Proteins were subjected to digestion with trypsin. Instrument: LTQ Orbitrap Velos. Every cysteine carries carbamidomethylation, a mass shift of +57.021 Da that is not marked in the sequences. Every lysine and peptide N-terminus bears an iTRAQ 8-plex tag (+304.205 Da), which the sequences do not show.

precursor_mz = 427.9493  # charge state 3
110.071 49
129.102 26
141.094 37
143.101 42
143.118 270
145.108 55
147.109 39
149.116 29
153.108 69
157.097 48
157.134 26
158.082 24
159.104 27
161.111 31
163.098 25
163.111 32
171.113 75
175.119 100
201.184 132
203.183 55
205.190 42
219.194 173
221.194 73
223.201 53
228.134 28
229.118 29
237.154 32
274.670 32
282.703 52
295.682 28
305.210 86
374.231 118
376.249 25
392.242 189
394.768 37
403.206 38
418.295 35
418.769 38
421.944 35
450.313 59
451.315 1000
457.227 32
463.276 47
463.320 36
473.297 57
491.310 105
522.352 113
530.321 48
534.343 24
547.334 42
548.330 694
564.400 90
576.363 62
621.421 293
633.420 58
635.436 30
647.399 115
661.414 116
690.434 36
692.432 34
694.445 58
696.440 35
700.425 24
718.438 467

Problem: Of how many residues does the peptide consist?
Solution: 7 residues long.

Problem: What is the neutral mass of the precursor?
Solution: The m/z less the proton mass (1.00728), all multiplied by 3, is 1280.826 Da.

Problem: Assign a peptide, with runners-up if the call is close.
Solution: SVGLGIK
Confidence: 99%
Also possible: none

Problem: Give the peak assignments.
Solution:
451.315 → y1
564.400 → y2
282.703 → y2++
621.421 → y3
392.242 → b1
491.310 → b2
548.330 → b3
661.414 → b4
718.438 → b5
473.297 → b2-H2O
530.321 → b3-H2O
700.425 → b5-H2O
463.320 → a2
633.420 → a4
421.944 → precursor-H2O+++
129.102 → internal VG-CO
143.118 → internal GL-CO
157.097 → internal VG
171.113 → internal GL
228.134 → internal GLG
305.210 → cleaved tag

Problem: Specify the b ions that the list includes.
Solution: b1, b2, b3, b4 and b5.